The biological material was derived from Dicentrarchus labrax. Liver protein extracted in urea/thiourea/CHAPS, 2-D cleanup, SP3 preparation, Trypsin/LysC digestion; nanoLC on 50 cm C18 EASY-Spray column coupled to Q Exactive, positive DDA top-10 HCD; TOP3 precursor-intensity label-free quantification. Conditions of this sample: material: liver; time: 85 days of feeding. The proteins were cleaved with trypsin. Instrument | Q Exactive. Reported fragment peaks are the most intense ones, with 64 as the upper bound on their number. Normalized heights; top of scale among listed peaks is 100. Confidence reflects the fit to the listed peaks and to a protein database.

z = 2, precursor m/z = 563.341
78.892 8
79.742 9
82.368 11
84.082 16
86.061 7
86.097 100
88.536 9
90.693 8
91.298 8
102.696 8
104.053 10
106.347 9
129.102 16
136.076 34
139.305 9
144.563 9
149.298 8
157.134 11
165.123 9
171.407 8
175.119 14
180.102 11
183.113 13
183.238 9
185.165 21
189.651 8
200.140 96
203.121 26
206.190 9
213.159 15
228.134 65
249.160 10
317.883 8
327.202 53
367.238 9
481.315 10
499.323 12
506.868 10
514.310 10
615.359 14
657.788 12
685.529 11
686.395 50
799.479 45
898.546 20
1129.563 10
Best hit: NIVIATGGRPK (prob. 0.99)
PTMs: none; Formula: C49H88N16O14; Theoretical neutral mass: 1124.6666 Da; Backbone bonds with an ion: 5 of 10; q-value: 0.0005; From protein: thioredoxin-disulfide reductase (NADPH) (txnrd2.2, A0A8C4IBL4); Location: 175-185
Assigned peaks: 84.082 = immonium K-NH3, 86.097 = immonium L/I, 129.102 = y1-H2O, 185.165 = int. IV-CO, 200.140 = a2, 213.159 = int. IV, 228.134 = b2, 327.202 = b3, 514.310 = y5, 615.359 = y6, 686.395 = y7, 799.479 = y8, 898.546 = y9